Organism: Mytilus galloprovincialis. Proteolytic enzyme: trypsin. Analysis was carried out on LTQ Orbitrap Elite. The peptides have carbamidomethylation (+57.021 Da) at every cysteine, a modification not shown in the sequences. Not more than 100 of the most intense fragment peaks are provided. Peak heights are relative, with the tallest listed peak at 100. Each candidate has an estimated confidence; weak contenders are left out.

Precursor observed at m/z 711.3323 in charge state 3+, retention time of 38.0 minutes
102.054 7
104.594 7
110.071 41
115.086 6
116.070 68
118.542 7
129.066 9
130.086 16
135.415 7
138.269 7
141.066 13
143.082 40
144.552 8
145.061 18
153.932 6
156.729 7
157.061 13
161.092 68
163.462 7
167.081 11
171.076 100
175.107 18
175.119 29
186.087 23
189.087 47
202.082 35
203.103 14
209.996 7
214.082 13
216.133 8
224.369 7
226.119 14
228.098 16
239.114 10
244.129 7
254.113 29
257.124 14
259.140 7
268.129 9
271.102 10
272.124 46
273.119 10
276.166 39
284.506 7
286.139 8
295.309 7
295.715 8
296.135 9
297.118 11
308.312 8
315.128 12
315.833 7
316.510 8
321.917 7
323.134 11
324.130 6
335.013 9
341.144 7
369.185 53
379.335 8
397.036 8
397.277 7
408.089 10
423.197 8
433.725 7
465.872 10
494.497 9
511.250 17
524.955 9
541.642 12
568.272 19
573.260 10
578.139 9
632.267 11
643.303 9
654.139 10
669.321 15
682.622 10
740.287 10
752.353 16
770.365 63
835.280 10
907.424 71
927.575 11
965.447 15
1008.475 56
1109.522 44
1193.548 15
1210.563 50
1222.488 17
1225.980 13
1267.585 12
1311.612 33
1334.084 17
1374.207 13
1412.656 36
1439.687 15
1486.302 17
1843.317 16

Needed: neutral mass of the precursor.
The expression (m/z − 1.00728) × 3 evaluates to 2130.975 Da.

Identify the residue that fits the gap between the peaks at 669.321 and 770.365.
The observed gap, 101.044, agrees with the residue mass of threonine (T), 101.048.

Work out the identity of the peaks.
102.054 imm E, 110.071 imm H, 115.086 int(AA-CO), 129.066 int(GA), 143.082 int(AA), 145.061 int(SG), 161.092 a2+, 171.076 b2-H2O+, 175.107 int(TT-CO), 175.119 y1+, 186.087 int(GGA), 189.087 b2+, 202.082 int(SGG), 203.103 int(TT), 226.119 int(AAT-H2O), 239.114 int(TH), 244.129 int(AAT), 257.124 int(GGAA), 259.140 y2-NH3+, 272.124 b3-H2O+, 273.119 int(SGGA), 276.166 y2+, 568.272 y4+, 669.321 y5+, 752.353 y6-H2O+, 770.365 y6+, 907.424 y7+, 1008.475 y8+, 1109.522 y9+, 1193.548 y10-NH3+, 1210.563 y10+, 1311.612 y11+, 1412.656 y12+

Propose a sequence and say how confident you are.
STTSSGGAATTTTTHTTYETR
Certainty: 99%
Next best: none found

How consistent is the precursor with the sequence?
theoretical_mz=711.3295; error=+4.0 ppm.

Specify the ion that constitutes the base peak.
The peak at m/z 171.076 is the ion b2-H2O+, which here means the first 2 residues (ST), charge 1+ after loss of water.